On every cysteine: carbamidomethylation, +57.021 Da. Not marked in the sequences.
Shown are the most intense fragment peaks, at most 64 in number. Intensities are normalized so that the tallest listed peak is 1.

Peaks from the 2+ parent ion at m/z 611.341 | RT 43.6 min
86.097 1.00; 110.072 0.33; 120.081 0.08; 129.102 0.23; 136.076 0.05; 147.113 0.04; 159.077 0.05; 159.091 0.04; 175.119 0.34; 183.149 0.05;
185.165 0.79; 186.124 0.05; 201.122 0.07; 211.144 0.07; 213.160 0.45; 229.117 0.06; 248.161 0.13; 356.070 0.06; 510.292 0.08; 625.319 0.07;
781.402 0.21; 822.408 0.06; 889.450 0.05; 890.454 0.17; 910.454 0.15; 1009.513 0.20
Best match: VIVEGVN(+0.98)YVTK (confidence 99%)
Molecular formula: C56H92N12O18
Monoisotopic mass: 1220.6653 Da
Intensity explained: 72%
Bonds covered: 7 of 10
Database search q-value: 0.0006
Measured neutral mass: 1220.667 Da
Residues the ladder does not order: V1-I2, G5-V6, Y8-V9
What each peak is:
86.097: imm. L/I
129.102: y1-H2O
136.076: imm. Y
147.113: y1
185.165: a2
201.122: VT internal
213.160: b2
229.117: VE internal
248.161: y2
510.292: y4
625.319: y5
781.402: y7
910.454: y8
1009.513: y9

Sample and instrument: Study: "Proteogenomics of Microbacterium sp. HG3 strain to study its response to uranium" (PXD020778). The material is from Microbacterium sp. Conditions of this sample: strain: HG3. Proteolytic enzyme: trypsin. The data come from Q Exactive HF.